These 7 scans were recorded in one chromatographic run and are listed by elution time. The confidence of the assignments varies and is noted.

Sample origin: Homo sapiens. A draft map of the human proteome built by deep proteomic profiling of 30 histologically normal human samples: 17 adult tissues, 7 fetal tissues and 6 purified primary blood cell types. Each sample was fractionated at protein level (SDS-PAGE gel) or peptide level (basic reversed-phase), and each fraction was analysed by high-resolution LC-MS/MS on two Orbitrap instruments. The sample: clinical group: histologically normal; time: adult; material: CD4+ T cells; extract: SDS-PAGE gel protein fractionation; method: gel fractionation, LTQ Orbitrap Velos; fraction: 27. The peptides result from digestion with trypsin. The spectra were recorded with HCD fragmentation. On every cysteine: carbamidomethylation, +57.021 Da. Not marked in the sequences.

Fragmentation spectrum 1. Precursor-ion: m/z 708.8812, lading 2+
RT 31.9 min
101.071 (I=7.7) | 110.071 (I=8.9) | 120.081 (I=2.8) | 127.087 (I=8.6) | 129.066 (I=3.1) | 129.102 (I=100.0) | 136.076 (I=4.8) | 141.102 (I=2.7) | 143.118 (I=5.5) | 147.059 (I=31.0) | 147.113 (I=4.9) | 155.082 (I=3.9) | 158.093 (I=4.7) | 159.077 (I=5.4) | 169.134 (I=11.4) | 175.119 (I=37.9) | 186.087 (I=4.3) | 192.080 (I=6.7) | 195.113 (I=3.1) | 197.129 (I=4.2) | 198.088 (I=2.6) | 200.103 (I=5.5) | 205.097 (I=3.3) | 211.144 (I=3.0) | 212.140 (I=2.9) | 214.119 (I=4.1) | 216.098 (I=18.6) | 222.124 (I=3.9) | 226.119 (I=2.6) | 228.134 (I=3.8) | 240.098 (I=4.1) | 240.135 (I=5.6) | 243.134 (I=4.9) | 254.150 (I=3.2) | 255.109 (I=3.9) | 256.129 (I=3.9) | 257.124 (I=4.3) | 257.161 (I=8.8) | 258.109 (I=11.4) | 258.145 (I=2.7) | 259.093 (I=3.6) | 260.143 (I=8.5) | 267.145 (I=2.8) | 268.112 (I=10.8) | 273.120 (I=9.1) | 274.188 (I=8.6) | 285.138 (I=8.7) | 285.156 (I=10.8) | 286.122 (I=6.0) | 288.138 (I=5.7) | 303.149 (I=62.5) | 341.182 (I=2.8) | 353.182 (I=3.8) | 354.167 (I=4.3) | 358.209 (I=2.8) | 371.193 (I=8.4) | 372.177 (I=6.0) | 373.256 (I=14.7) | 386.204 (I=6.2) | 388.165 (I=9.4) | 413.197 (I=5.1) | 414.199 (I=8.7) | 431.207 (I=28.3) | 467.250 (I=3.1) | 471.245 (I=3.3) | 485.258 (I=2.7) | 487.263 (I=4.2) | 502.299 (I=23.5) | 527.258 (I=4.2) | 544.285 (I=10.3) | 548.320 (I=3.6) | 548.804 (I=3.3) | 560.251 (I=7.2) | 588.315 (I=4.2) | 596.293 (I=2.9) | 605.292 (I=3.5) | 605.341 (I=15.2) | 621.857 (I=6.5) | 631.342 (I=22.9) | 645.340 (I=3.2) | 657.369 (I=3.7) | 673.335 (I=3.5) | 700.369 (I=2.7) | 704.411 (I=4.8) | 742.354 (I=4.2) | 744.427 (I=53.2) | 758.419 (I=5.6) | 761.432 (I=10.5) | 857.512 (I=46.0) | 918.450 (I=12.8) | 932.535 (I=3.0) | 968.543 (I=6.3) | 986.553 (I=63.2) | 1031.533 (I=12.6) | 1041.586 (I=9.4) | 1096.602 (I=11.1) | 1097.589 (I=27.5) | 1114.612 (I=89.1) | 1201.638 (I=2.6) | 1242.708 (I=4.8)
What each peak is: 175.119 is y1+, 274.188 is y2+, 373.256 is y3+, 502.299 is y4+, 631.342 is y5+, 744.427 is y6+, 857.512 is y7+, 986.553 is y8+, 1114.612 is y9+, 1242.708 is y10+, 621.857 is y10++, 303.149 is b2+, 431.207 is b3+, 560.251 is b4+, 673.335 is b5+, 158.093 is y1-NH3+, 257.161 is y2-NH3+, 968.543 is y8-H2O+, 1096.602 is y9-H2O+, 1097.589 is y9-NH3+, 548.804 is y9-H2O++, 285.138 is b2-H2O+, 286.122 is b2-NH3+, 413.197 is b3-H2O+, 147.059 is a1+, 645.340 is a5+, 700.369 is precursor-NH3++, 240.098 is internal QE-H2O, 243.134 is internal EI, 258.109 is internal QE, 259.093 is internal EE, 353.182 is internal QEI-H2O, 354.167 is internal LEE-H2O, 371.193 is internal QEI, 372.177 is internal LEE, 386.204 is internal KQE, 471.245 is internal LEEV, 485.258 is internal EILE, 101.071 is imm(Q)
First choice: [Carbamyl]-MKQEILEEVVR (0.99)
Modifications: carbamylation on the N-terminus

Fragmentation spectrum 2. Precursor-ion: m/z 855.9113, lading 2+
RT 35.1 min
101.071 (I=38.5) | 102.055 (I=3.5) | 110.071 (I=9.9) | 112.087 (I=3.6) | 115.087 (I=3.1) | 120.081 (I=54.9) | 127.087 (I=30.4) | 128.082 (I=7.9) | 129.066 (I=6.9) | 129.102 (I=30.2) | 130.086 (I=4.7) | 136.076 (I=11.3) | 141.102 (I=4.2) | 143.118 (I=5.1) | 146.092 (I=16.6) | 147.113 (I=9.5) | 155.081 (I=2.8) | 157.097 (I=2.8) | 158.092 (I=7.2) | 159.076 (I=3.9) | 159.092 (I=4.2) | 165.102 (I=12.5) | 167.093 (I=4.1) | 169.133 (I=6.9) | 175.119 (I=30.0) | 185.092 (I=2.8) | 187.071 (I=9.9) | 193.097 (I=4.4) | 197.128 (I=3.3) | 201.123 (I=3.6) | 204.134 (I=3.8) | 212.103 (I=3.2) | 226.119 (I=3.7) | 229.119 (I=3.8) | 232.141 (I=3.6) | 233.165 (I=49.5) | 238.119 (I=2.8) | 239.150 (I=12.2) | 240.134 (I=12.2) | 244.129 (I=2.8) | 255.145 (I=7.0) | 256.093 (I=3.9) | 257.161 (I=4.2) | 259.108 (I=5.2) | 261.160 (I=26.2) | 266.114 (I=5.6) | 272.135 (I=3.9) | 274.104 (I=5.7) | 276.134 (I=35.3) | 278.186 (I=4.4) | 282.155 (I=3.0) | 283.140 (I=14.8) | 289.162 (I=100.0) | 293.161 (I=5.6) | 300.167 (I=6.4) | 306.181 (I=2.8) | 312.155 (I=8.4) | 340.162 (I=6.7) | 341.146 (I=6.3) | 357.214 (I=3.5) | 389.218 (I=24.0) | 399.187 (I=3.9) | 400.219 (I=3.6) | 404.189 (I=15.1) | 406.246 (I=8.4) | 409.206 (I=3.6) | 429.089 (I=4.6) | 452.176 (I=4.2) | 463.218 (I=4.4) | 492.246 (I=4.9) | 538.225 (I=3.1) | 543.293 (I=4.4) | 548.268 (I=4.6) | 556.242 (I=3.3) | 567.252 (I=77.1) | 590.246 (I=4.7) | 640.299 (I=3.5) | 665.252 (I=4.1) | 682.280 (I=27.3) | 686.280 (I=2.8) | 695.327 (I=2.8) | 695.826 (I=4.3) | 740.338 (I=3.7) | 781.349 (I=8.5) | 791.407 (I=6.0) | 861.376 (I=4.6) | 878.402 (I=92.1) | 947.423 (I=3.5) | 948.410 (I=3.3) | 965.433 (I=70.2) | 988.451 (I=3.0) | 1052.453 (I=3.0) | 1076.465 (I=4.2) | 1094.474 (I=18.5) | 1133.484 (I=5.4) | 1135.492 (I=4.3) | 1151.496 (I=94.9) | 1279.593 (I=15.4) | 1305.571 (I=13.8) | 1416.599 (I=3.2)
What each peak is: 175.119 is y1+, 232.141 is y2+, 289.162 is y3+, 404.189 is y4+, 567.252 is y5+, 682.280 is y6+, 781.349 is y7+, 878.402 is y8+, 965.433 is y9+, 1094.474 is y10+, 1151.496 is y11+, 1279.593 is y12+, 640.299 is y12++, 157.097 is b1+, 740.338 is b13++, 158.092 is y1-NH3+, 272.135 is y3-NH3+, 665.252 is y6-NH3+, 861.376 is y8-NH3+, 947.423 is y9-H2O+, 948.410 is y9-NH3+, 1076.465 is y10-H2O+, 1133.484 is y11-H2O+, 695.327 is y13-H2O++, 543.293 is b4-NH3+, 129.102 is a1+, 159.076 is internal GE-CO, 169.133 is internal PV-CO, 185.092 is internal SP, 187.071 is internal GE, 197.128 is internal PV, 256.093 is internal GES-H2O, 257.161 is internal QK, 274.104 is internal GES, 276.134 is internal FQ, 312.155 is internal PVD, 399.187 is internal SPVD, 590.246 is internal PVDYD, 101.071 is imm(Q), 102.055 is imm(E), 112.087 is imm(R-NH3), 120.081 is imm(F), 136.076 is imm(Y), 695.826 is y13-H2O++ isotope
First choice: [Carbamyl]-IFQKGESPVDYDGGR (0.80) / IFQK[Carbamyl]GESPVDYDGGR (0.15)
The peaks do not settle the modification site.

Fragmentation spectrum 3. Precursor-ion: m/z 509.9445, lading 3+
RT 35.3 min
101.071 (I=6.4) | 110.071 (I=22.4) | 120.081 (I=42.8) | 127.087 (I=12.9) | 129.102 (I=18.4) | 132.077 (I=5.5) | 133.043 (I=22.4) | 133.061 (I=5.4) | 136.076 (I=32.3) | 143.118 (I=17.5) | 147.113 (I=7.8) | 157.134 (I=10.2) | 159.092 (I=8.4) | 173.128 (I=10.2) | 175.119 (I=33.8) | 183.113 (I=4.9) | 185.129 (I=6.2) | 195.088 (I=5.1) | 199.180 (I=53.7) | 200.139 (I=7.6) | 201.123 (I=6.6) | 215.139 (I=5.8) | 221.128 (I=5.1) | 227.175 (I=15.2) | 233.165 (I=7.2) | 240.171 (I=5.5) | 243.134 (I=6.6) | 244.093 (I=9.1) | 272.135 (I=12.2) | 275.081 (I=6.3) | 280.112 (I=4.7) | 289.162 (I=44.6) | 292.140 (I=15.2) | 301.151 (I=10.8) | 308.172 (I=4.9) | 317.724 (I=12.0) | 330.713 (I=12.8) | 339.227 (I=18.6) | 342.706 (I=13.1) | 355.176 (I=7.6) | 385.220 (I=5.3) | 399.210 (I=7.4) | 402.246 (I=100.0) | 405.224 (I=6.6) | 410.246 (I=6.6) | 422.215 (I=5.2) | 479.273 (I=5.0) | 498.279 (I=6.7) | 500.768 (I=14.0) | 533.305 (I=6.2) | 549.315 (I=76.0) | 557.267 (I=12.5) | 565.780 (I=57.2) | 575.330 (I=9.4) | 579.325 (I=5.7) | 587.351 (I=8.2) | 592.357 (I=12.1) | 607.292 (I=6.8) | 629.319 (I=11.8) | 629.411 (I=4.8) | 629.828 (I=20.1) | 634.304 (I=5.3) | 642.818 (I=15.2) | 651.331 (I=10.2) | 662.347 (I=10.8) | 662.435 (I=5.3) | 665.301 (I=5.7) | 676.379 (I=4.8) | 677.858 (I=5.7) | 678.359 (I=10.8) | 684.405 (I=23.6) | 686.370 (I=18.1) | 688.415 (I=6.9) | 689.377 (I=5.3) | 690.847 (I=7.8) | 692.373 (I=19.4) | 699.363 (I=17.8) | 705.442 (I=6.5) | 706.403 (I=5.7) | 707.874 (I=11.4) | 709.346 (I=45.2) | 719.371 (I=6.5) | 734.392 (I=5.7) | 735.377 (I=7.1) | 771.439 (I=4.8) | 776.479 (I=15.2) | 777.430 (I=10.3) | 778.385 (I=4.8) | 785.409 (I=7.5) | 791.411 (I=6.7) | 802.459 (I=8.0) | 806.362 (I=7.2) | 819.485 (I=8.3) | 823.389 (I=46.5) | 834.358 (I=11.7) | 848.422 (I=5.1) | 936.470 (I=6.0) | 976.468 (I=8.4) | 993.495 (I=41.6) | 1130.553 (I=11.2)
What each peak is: 175.119 is y1+, 289.162 is y2+, 402.246 is y3+, 549.315 is y4+, 709.346 is y5+, 355.176 is y5++, 823.389 is y6+, 936.470 is y7+, 993.495 is y8+, 1130.553 is y9+, 565.780 is y9++, 629.828 is y10++, 686.370 is y11++, 592.357 is b5+, 705.442 is b6+, 819.485 is b7+, 410.246 is b7++, 272.135 is y2-NH3+, 385.220 is y3-NH3+, 806.362 is y6-NH3+, 976.468 is y8-NH3+, 557.267 is y9-NH3++, 677.858 is y11-NH3++, 575.330 is b5-NH3+, 688.415 is b6-NH3+, 802.459 is b7-NH3+, 129.102 is a1+, 195.088 is internal HG, 275.081 is internal NC, 308.172 is internal HGI, 422.215 is internal HGIN, 110.071 is imm(H), 120.081 is imm(F), 133.043 is imm(C(cam))
First choice: [Carbamyl]-ILKHGINCFINR (0.95)
Modifications: carbamylation on the N-terminus

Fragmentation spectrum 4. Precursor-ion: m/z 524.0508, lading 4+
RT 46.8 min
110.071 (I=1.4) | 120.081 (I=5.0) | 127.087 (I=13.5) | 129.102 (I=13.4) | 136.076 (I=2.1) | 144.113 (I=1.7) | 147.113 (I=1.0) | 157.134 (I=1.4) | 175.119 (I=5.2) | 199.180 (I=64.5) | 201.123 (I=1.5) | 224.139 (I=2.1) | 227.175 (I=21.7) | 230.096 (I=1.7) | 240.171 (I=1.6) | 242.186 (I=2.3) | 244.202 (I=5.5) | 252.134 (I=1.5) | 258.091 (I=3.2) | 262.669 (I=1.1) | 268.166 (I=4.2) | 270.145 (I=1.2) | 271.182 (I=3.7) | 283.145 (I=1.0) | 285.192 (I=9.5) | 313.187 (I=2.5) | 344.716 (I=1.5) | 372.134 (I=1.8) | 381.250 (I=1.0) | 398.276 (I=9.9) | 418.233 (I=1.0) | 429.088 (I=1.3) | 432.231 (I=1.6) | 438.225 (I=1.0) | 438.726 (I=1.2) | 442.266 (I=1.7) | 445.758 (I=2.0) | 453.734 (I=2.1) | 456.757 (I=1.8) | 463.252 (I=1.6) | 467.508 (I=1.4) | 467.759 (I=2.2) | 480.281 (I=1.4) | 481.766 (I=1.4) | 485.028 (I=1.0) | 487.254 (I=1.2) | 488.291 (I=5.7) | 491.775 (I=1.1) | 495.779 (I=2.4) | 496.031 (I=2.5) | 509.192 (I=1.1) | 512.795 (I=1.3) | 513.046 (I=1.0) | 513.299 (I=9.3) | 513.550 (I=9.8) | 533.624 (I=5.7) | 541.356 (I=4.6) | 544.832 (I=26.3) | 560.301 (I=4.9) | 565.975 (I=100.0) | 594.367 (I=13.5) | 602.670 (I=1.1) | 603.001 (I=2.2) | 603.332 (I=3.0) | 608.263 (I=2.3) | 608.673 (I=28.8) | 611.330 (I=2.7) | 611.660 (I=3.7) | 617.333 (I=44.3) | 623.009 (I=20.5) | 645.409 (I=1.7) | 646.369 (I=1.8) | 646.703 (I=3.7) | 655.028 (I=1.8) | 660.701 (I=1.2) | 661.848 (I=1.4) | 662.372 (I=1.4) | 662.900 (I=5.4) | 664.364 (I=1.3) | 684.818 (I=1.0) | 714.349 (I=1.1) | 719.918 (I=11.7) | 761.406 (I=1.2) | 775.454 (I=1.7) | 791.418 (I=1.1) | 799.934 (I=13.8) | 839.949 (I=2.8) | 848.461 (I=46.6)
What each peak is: 175.119 is y1+, 541.356 is y4+, 271.182 is y4++, 344.716 is y5++, 775.454 is y6+, 488.291 is y8++, 544.832 is y9++, 594.367 is y10++, 662.900 is y11++, 442.266 is y11+++, 719.918 is y12++, 480.281 is y12+++, 799.934 is y13++, 533.624 is y13+++, 848.461 is y14++, 565.975 is y14+++, 608.673 is y15+++, 456.757 is y15++++, 646.369 is y16+++, 485.028 is y16++++, 398.276 is b3+, 453.734 is b7++, 603.332 is b10++, 262.669 is y4-NH3++, 791.418 is y13-NH3++, 839.949 is y14-NH3++, 381.250 is b3-NH3+, 129.102 is a1+, 242.186 is a2+, 201.123 is internal LS, 230.096 is internal PC-CO, 258.091 is internal PC, 372.134 is internal PCN, 509.192 is internal PCNH, 608.263 is internal PCNHV, 110.071 is imm(H), 120.081 is imm(F), 646.703 is y16+++ isotope
First choice: [Carbamyl]-IIKPCNHVLSLSFPIRR (0.95)
Modifications: carbamylation on the N-terminus

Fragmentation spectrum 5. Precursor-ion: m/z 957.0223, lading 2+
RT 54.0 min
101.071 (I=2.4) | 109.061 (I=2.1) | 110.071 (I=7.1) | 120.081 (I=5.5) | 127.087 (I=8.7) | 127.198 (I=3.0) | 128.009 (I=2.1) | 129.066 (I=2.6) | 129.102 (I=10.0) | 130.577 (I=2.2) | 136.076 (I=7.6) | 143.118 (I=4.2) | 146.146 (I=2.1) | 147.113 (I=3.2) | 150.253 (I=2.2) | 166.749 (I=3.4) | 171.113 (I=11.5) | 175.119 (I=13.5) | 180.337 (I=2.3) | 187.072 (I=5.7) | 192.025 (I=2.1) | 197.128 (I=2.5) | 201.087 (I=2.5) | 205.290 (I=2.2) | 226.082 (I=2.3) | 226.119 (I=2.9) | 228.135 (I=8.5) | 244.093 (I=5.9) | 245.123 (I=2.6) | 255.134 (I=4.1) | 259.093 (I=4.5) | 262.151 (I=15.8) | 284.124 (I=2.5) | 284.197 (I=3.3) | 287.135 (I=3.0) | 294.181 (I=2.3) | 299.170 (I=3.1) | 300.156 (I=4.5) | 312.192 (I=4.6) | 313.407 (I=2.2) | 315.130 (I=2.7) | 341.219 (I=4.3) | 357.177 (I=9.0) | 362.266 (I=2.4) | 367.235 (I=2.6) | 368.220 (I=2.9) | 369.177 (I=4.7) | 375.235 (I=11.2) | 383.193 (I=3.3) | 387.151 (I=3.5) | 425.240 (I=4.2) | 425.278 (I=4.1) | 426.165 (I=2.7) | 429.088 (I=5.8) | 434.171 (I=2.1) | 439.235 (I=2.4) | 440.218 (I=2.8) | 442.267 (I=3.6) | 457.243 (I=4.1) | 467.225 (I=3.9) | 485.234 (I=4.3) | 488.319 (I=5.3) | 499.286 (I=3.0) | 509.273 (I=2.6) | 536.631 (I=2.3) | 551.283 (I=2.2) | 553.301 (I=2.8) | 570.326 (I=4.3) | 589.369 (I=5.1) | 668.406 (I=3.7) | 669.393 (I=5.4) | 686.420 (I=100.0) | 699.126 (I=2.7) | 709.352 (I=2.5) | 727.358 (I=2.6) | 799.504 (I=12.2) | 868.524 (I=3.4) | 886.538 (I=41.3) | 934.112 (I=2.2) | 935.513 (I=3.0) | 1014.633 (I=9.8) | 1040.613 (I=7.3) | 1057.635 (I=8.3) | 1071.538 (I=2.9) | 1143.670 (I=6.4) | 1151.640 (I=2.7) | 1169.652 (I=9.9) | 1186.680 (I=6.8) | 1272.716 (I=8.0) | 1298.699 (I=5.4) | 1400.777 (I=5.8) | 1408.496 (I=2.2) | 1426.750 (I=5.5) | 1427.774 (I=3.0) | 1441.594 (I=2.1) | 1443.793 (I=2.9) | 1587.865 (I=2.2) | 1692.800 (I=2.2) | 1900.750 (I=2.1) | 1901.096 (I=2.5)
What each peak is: 175.119 is y1+, 262.151 is y2+, 375.235 is y3+, 488.319 is y4+, 589.369 is y5+, 686.420 is y6+, 799.504 is y7+, 886.538 is y8+, 1057.635 is y9+, 1186.680 is y10+, 1443.793 is y13+, 171.113 is b2+, 284.197 is b3+, 341.219 is b4+, 727.358 is b8+, 245.123 is y2-NH3+, 668.406 is y6-H2O+, 669.393 is y6-NH3+, 868.524 is y8-H2O+, 1040.613 is y9-NH3+, 1169.652 is y10-NH3+, 1298.699 is y11-NH3+, 1426.750 is y13-NH3+, 509.273 is b6-H2O+, 709.352 is b8-H2O+, 143.118 is a2+, 101.071 is internal GA-CO, 129.066 is internal GA, 187.072 is internal GE, 201.087 is internal AE, 226.082 is internal GEG-H2O, 228.135 is internal GLG, 244.093 is internal GEG, 259.093 is internal EE, 294.181 is internal IPT-H2O, 300.156 is internal LGE, 312.192 is internal IPT, 315.130 is internal GEGA, 357.177 is internal GLGE, 387.151 is internal EGAE, 425.278 is internal IPTL
First choice: LGLGEGAEEK[Carbamyl]SIPTLISR (0.99)
Modifications: carbamylation on K10

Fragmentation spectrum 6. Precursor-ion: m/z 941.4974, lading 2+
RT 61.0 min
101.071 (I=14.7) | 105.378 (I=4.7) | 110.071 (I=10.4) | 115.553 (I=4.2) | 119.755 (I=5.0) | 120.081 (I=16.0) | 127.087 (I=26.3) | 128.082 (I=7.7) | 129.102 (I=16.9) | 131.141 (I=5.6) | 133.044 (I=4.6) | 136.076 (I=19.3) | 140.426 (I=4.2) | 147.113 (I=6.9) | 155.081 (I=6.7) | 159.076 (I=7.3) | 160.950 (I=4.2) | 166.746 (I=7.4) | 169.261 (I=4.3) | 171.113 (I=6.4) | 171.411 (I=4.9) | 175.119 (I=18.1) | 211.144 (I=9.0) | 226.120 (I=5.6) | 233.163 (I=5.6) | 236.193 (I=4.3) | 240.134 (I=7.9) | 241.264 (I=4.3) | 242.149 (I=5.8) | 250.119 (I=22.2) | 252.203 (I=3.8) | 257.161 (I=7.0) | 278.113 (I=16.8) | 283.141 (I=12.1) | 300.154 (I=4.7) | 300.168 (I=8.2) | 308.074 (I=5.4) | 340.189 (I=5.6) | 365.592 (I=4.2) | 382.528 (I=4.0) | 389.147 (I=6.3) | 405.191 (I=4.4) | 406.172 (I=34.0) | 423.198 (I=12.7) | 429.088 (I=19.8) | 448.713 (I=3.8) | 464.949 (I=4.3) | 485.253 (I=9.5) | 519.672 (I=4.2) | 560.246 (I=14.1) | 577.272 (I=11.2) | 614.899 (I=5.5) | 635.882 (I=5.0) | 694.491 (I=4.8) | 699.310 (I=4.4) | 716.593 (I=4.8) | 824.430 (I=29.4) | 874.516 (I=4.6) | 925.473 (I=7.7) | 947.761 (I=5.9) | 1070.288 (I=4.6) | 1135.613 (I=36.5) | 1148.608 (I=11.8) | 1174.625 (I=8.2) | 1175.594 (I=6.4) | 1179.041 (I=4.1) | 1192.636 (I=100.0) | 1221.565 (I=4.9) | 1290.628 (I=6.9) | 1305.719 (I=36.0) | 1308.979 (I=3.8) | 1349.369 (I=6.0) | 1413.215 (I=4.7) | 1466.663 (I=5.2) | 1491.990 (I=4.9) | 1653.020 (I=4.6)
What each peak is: 175.119 is y1+, 485.253 is y3+, 824.430 is y6+, 925.473 is y7+, 1135.613 is y9+, 1192.636 is y10+, 1305.719 is y11+, 278.113 is b2+, 406.172 is b3+, 577.272 is b4+, 1174.625 is y10-H2O+, 389.147 is b3-NH3+, 560.246 is b4-NH3+, 250.119 is a2+, 127.087 is internal GP-CO, 155.081 is internal GP, 171.113 is internal IG, 211.144 is internal PI, 300.168 is internal QK[Carbamyl], 340.189 is internal PLE, 101.071 is imm(Q), 120.081 is imm(F), 136.076 is imm(Y)
First choice: NYQK[Carbamyl]IGPITPLEFYR (0.99)
Modifications: carbamylation on K4

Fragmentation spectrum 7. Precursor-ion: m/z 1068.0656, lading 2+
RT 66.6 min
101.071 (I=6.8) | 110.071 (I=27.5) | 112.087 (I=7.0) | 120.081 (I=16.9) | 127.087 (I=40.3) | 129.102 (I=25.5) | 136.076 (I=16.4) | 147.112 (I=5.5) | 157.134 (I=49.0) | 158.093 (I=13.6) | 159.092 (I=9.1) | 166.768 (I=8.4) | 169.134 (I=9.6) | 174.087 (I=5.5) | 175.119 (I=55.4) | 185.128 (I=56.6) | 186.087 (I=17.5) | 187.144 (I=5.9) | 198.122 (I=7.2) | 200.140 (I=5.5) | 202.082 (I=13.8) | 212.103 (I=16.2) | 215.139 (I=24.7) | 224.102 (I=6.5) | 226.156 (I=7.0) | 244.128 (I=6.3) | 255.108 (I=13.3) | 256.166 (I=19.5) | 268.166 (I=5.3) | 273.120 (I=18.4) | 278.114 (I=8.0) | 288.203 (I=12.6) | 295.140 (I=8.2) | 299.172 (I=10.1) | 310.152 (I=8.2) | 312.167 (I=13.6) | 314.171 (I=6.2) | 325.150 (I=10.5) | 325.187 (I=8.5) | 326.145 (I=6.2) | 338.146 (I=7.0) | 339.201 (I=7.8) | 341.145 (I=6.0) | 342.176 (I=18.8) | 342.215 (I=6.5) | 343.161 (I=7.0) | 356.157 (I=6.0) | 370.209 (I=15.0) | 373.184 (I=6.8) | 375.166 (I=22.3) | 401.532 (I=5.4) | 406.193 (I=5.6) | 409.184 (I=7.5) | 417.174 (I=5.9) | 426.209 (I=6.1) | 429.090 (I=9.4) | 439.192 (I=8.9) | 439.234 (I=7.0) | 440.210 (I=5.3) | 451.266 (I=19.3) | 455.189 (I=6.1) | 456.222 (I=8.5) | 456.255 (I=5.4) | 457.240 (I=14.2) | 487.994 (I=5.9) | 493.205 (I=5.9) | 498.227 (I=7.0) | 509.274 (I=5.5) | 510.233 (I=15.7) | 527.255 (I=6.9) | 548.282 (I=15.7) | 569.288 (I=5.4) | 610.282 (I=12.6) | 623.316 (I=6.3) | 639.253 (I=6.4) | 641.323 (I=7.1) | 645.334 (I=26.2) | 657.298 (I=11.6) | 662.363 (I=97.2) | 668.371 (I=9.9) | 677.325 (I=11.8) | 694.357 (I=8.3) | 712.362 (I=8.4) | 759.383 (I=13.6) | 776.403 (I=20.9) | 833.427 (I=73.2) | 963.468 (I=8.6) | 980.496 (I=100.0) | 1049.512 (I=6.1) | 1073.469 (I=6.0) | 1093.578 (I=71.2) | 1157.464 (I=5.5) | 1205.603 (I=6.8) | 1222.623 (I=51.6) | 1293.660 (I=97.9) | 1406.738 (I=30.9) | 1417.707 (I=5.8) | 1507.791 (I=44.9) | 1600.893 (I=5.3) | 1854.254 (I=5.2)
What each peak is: 175.119 is y1+, 288.203 is y2+, 451.266 is y3+, 662.363 is y5+, 776.403 is y6+, 833.427 is y7+, 980.496 is y8+, 1093.578 is y9+, 1222.623 is y10+, 1293.660 is y11+, 1406.738 is y12+, 1507.791 is y13+, 185.128 is b2+, 256.166 is b3+, 370.209 is b4+, 457.240 is b5+, 158.093 is y1-NH3+, 548.282 is y4-NH3+, 645.334 is y5-NH3+, 759.383 is y6-NH3+, 963.468 is y8-NH3+, 1205.603 is y10-NH3+, 439.234 is b5-H2O+, 440.210 is b5-NH3+, 712.362 is b7-NH3+, 157.134 is a2+, 342.215 is a4+, 174.087 is internal NS-CO, 186.087 is internal AN, 187.144 is internal TI-CO, 202.082 is internal NS, 212.103 is internal NP, 215.139 is internal TI, 255.108 is internal ANS-H2O, 273.120 is internal ANS, 278.114 is internal NY, 299.172 is internal LAN, 314.171 is internal IAE, 326.145 is internal NPN, 373.184 is internal NSK[Carbamyl], 375.166 is internal PNY, 112.087 is imm(R-NH3), 120.081 is imm(F), 136.076 is imm(Y)
First choice: ALANSK[Carbamyl]TIAEIFGNPNYLR (0.99)
Modifications: carbamylation on K6